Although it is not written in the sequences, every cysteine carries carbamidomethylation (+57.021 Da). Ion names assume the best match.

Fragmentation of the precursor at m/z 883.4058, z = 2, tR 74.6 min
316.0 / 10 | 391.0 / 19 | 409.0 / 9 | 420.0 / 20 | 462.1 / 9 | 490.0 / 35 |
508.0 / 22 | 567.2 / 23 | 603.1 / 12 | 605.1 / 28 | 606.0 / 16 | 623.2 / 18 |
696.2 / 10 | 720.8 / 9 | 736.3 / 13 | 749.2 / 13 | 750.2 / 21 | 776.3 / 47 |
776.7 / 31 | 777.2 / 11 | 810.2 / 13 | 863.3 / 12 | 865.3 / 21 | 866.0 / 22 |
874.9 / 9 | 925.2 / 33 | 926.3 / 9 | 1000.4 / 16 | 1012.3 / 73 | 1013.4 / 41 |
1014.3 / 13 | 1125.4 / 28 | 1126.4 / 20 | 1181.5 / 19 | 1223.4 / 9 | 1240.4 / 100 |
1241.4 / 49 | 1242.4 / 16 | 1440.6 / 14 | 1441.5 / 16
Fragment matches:
420.0 → y4
567.2 → y5
696.2 → y6
810.2 → y7
925.2 → y8
1012.3 → y9
1125.4 → y10
1240.4 → y11
1440.6 → y13
720.8 → y13++
1223.4 → y11-NH3
409.0 → b4-H2O
508.0 → b5-H2O
623.2 → b6-H2O
736.3 → b7-H2O
1181.5 → b11-H2O
926.3 → y8 13C
1013.4 → y9 13C
1126.4 → y10 13C
1241.4 → y11 13C
1441.5 → y13 13C
Peptide: EPVTVDLSDNEFGMGR, 0.99
PTMs: none; Formula: C74H116N20O28S; Monoisotopic mass: 1764.7989 Da; Precursor mass error: -1.0 ppm; Bonds covered: 9 of 15; Observed mass: 1764.797 Da; Order not fixed by the main ion series: E1-V3, T4-V5, G13-R16

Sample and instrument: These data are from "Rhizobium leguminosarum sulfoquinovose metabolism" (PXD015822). The sample derives from Rhizobium cf. leguminosarum. The sample: material: whole cell lysate; treatment: sulfoquinovose. The digest was prepared with trypsin. Run on LTQ Orbitrap Elite, fragmented with CID. Fragment masses are of low resolution, good to about 0.5 m/z.